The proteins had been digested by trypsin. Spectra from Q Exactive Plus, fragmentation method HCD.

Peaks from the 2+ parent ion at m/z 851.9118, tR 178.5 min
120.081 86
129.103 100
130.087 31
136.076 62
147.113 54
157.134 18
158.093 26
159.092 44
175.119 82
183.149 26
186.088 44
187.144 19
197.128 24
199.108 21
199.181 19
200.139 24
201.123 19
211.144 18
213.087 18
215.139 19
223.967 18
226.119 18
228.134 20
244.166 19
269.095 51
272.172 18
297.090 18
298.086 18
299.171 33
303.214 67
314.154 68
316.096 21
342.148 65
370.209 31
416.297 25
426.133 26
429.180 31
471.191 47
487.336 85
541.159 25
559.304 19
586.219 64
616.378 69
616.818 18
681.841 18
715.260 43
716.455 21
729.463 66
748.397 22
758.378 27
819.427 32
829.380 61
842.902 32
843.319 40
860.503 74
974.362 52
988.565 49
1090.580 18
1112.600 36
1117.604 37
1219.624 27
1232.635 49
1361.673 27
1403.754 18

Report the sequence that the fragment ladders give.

The precursor, m/z 851.9118 with charge state 2+, has neutral mass 1701.809 Da.

y ladder from the C-terminus, baseline water + proton = 19.018:
y1 147.113: +128.095 = K
y2 303.214: +156.101 = R
y3 416.297: +113.083 = L/I
y4 487.336: +71.039 = A
y5 616.378: +129.042 = E
y6 729.463: +113.085 = L/I
y7 860.503: +131.040 = M
y8 988.565: +128.062 = Q
y9 1117.604: +129.039 = E
y10 1232.635: +115.031 = D
y11 1361.673: +129.038 = E
From: last y ion; to: whole peptide (MH+); difference: 341.14 = a gap consistent with C(+125.05) + L/I

b series, reading in from the N-terminus, initial value a proton (1.007):
b2 342.148: +341.141 = a gap consistent with C(+125.05) + L/I
b3 471.191: +129.043 = E
b4 586.219: +115.028 = D
b5 715.260: +129.041 = E
b6 843.319: +128.059 = Q
b7 974.362: +131.043 = M

Putting the steps together: <341.141>EDEQMLEALRK. This is not a full sequence. L is written for L/I.

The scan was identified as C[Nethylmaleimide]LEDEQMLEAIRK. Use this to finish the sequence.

The gap of 341.141 is C[Nethylmaleimide]L, calculated 341.141.
Whole peptide: calculated 1701.807 Da, measured 1701.809.

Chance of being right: 0.99
Peak annotations:
- 129.103: y1-18
- 130.087: y1-17
- 147.113: y1
- 303.214: y2
- 314.154: a2
- 342.148: b2
- 416.297: y3
- 471.191: b3
- 487.336: y4
- 559.304: y9^2+
- 586.219: b4
- 616.378: y5
- 616.818: y10^2+
- 715.260: b5
- 729.463: y6
- 842.902: prec-18^2+
- 843.319: b6
- 860.503: y7
- 974.362: b7
- 988.565: y8
- 1117.604: y9
- 1232.635: y10
- 1361.673: y11